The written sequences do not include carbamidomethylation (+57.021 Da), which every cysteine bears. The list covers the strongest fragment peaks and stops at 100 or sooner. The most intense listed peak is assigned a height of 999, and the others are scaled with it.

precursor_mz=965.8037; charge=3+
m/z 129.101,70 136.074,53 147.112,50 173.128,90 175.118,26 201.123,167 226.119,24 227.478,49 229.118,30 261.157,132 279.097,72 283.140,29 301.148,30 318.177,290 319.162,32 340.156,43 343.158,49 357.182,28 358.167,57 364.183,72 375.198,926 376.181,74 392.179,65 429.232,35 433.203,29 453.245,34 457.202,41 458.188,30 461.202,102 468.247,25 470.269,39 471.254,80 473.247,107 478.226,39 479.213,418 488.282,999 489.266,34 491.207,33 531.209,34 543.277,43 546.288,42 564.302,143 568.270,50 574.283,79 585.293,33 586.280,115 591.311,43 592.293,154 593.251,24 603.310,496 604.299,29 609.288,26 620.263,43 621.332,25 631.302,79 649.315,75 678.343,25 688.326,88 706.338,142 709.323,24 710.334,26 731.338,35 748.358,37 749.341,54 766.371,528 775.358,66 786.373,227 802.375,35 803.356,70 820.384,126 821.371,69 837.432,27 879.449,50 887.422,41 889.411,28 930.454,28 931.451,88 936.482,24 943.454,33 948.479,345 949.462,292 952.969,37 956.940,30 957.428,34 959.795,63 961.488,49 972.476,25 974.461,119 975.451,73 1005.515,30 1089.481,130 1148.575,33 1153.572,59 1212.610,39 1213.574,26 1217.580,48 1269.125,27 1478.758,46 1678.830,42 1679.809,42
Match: EGATLEGERPLPVEAEKN[+0.9840]STPSEPGSGR (90%)
Mods: deamidation on N18
Theoretical neutral mass: 2894.3894 Da
Error: -0.0 ppm
Intensity explained: 16%
Neutral mass: 2894.389 Da
Residues the ladder does not order: E1-T4, L5-R9, P10-L11, P12-E14, A15-E16, P21-E23, P24-G27
Interpreted peaks:
175.118 → y1
473.247 → y5
786.373 → y8
887.422 → y9
974.461 → y10
1089.481 → y11
1217.580 → y12
609.288 → y12(2+)
709.323 → y14(2+)
1269.125 → y24(2+)
943.454 → b9
1153.572 → b11
1478.758 → b14
1678.830 → b16
961.488 → b18(2+)
957.428 → y10-17
479.213 → y10-17(2+)
952.969 → b18-17(2+)
959.795 → precursor-18(3+)

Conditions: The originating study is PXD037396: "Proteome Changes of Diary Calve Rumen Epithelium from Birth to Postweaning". Species of origin: Bos taurus. Conditions of this sample: strain: Holstein; material: rumen epithelium. The protease here was trypsin. The instrument was Q Exactive HF, and the fragmentation method was HCD.